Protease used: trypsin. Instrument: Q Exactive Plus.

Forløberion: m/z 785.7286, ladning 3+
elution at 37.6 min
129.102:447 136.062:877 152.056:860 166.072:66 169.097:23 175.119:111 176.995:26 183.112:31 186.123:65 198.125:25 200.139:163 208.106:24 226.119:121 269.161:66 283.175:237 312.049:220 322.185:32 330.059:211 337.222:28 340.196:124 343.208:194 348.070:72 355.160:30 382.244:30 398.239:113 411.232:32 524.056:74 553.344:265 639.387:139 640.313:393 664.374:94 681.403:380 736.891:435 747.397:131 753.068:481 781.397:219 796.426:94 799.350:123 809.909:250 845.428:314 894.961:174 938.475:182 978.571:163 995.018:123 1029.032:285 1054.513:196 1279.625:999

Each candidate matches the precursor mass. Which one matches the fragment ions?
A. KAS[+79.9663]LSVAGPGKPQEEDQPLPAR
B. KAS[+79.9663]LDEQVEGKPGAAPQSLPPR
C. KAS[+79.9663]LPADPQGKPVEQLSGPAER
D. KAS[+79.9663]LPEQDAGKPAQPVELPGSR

KAS[+79.9663]LSVAGPGKPQEEDQPLPAR (A).

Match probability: 0.98
Interpreted peaks:
1279.625 y11
753.068 prec-H3PO4+++
640.313 y11++
681.403 y6
845.428 y16++
553.344 y5
809.909 y15++
283.175 PGK internal
781.397 y14++
1054.513 y9
343.208 y3
938.475 y18++
894.961 y17++
978.571 b11-H3PO4
200.139 b2
639.387 b7-H3PO4
340.196 GPGK internal
995.018 y19++
226.119 PQ internal
175.119 y1
796.426 y7
664.374 y6-NH3
269.161 b3-H3PO4
186.123 GK internal
411.232 GKPQ internal
183.112 b2-NH3
355.160 PQE internal
382.244 b4-H3PO4
198.125 PQ-CO internal
169.097 PA internal